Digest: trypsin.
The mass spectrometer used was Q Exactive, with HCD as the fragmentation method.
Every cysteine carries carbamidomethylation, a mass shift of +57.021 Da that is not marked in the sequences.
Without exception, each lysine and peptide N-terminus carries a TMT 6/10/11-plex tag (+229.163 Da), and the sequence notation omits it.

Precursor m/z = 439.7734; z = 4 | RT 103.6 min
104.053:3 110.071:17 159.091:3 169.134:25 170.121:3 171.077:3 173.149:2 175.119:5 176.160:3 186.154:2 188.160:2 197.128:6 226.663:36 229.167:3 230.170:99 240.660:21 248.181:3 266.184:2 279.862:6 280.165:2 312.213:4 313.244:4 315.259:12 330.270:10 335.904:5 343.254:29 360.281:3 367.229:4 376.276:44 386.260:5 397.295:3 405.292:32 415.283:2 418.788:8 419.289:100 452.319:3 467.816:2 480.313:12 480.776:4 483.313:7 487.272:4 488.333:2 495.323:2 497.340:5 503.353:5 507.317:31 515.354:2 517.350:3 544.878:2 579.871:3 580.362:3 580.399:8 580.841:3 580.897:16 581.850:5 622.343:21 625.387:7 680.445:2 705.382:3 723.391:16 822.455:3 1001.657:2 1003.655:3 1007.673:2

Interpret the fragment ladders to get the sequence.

Taking the precursor at m/z 439.7734 with its charge of 4+, we get a neutral mass of 1755.064 Da.

Reading from the C-terminal end, the y series starts at water plus a proton (19.018):
y1 376.276: +357.258 = K(+229.16)
y2 507.317: +131.041 = M
y3 622.343: +115.026 = D
y4 723.391: +101.048 = T
y5 822.455: +99.064 = V
MH+ minus the last y ion: 933.62 = a gap that this step does not resolve

b ions in order from the N-terminus, measured from a proton (1.007):
b1 343.254: +342.247 = L/I with the terminal +229.16
b2 480.313: +137.059 = H

Between the cleavages of b 480.313 and y 822.455, by the precursor mass: 454.31 = perhaps K(+229.16) + P (order unknown)

Combined: LH(454.31 Da)VTDMK. These steps give only the mass of each gap. I and L are not distinguished.

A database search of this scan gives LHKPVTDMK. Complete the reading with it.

- K[TMT6plex]P: calculated 454.311, observed 454.31
Total: 1755.069 Da calculated, 1755.064 Da from the precursor.

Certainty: confident
Fragment matches: 419.289 [b3++] | 230.170 [tag ion] | 376.276 [y1+] | 507.317 [y2+] | 343.254 [b1+] | 169.134 [internal PV-CO] | 622.343 [y3+] | 240.660 [b2++] | 110.071 [H immonium] | 723.391 [y4+] | 480.313 [b2+] | 315.259 [a1+] | 625.387 [b7++] | 279.862 [b3+++] | 197.128 [internal PV] | 312.213 [b4+++] | 705.382 [y4-H2O+] | 452.319 [a2+] | 822.455 [y5+] | 517.350 [b5++] | 104.053 [M immonium] | 467.816 [b4++] | 495.323 [internal HK]